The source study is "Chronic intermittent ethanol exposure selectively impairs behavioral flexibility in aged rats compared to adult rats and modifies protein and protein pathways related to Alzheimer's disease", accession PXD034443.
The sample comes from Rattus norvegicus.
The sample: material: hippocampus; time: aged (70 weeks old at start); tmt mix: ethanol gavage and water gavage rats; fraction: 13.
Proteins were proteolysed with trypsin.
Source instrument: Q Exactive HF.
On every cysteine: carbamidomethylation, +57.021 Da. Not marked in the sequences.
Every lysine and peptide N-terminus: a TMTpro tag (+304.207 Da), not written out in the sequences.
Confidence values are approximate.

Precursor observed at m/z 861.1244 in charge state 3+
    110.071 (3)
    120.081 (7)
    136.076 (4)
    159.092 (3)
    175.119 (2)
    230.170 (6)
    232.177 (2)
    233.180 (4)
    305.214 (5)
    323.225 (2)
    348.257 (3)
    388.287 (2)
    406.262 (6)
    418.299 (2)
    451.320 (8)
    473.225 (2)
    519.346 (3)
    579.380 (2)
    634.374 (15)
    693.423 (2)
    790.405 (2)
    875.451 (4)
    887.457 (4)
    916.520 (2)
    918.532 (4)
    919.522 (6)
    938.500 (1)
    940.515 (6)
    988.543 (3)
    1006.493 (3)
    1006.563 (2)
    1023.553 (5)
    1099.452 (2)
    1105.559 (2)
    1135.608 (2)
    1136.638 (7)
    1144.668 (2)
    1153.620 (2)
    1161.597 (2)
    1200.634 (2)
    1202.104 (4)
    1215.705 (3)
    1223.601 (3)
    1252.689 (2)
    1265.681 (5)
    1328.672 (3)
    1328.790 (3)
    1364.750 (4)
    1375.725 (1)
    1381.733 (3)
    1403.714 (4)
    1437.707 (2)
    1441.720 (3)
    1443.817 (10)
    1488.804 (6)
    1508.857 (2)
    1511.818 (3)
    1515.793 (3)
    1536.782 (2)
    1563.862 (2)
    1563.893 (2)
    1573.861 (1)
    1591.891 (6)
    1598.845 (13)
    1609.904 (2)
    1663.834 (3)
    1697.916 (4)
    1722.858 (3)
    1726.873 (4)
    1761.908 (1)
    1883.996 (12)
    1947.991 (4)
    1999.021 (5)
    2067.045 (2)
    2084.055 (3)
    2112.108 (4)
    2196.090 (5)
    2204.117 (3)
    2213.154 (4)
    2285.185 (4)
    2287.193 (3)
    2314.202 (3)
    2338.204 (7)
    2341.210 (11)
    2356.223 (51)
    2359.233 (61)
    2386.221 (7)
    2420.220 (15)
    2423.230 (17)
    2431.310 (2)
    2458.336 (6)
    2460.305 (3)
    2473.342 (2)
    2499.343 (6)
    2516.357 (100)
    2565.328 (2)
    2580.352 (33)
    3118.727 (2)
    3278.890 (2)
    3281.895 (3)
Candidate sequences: {"TIDWVSFVEIM[Oxidation]PQNQK, carrying a sodium ion in place of a proton (+21.982 Da) at an undetermined site": "40%", "anything else": "60%"}
Neutral mass: 2580.351 Da
Peaks accounted for: {"451.320": "y1", "579.380": "y2", "693.423": "y3", "918.532": "y5", "1761.908": "y12", "1947.991": "y13", "406.262": "b1", "519.346": "b2", "634.374": "b3", "919.522": "b5", "1153.620": "b7", "1252.689": "b8", "1403.714": "b9", "1663.834": "b11", "1265.681": "y8-CH4SO", "1364.750": "y9-CH4SO", "1511.818": "y10-CH4SO", "1598.845": "y11-CH4SO", "1697.916": "y12-CH4SO", "1883.996": "y13-CH4SO", "1999.021": "y14-CH4SO", "2112.108": "y15-CH4SO", "988.543": "b6-H2O", "1135.608": "b7-H2O", "2067.045": "b15-CH4SO", "1375.725": "a9", "120.081": "imm. F", "159.092": "imm. W", "305.214": "cleaved tag"}